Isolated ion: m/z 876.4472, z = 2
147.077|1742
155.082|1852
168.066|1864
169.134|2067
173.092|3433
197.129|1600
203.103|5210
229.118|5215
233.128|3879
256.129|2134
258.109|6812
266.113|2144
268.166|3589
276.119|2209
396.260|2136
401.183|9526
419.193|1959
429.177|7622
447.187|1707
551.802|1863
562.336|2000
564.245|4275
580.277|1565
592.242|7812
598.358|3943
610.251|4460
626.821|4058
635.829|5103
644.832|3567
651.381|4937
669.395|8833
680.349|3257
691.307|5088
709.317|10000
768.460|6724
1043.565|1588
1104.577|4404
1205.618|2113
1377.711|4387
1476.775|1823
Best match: EGPYYVKPVATTAVEGA
Posterior probability: 0.99
Molecular formula: C80H122N18O26
Monoisotopic mass: 1750.8778 Da
Share of listed intensity explained: 63%
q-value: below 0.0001
Protein match: 26S proteasome non-ATPase regulatory subunit 5 (Psmd5, Q8BJY1)
Position in protein: 487-503
Peak labels: y2 (147.077); internal GP (155.082); internal PV-CO (169.134); internal AT (173.092); internal PV (197.129); internal TT (203.103); internal VE (229.118); a3 (256.129); y3-H2O (258.109); b3-H2O (266.113); internal PVA (268.166); y3 (276.119); internal KPVA (396.260); a4 (419.193); b4-H2O (429.177); b4 (447.187); b5-H2O (592.242); b5 (610.251); b12-H2O++ (644.832); b13-H2O++ (680.349); b6-H2O (691.307); b6 (709.317); y11 (1043.565); b10 (1104.577); b11 (1205.618); b13 (1377.711); b14 (1476.775)

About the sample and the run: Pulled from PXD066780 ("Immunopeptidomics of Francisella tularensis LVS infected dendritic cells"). The peptides were measured without protease digestion. The experiment used Q Exactive as its mass spectrometer.